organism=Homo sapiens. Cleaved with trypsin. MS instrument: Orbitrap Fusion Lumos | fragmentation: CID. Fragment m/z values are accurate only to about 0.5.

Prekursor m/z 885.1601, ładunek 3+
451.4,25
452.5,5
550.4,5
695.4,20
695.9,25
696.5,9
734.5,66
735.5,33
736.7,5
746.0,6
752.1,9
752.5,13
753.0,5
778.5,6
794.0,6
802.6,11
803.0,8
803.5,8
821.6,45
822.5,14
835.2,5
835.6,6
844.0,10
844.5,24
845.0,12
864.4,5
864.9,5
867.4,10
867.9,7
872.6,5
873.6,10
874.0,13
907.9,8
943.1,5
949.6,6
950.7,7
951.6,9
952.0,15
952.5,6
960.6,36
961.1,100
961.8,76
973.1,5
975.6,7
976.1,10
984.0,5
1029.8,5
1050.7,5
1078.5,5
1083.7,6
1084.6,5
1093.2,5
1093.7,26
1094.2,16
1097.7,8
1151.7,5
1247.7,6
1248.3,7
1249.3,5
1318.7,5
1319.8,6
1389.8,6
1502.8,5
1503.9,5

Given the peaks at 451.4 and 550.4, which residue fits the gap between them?
The spacing of 99.0 matches valine (V), whose residue mass is 99.1.

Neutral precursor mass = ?
Take the m/z, subtract 1.00728, multiply what remains by 3, and you get 2652.458 Da.

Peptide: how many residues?
Residues: 18.

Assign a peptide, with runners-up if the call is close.
[TMTpro]-EQMIDLQNLLTTQSPSVK[TMTpro]
P(correct): 99%

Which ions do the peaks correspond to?
451.4 is y1, 452.5 is y1 isotope, 550.4 is y2, 695.4 is b9++, 734.5 is y4, 735.5 is y4 isotope, 752.1 is b10++, 778.5 is a4, 802.6 is b11++, 821.6 is y5, 822.5 is y5 isotope, 844.0 is b12-H2O++, 867.4 is y13++, 949.6 is y6, 951.6 is b14-H2O++, 960.6 is b14++, 1050.7 is y7, 1093.2 is b17-H2O++, 1151.7 is y8, 1389.8 is b9, 1502.8 is b10, 1503.9 is b10 isotope

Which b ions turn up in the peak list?
b9, b10, b11 and b14.

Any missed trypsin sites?
No missed sites.

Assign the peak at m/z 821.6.
m/z 821.6 represents y5, namely the last 5 residues (SPSVK), charge 1+.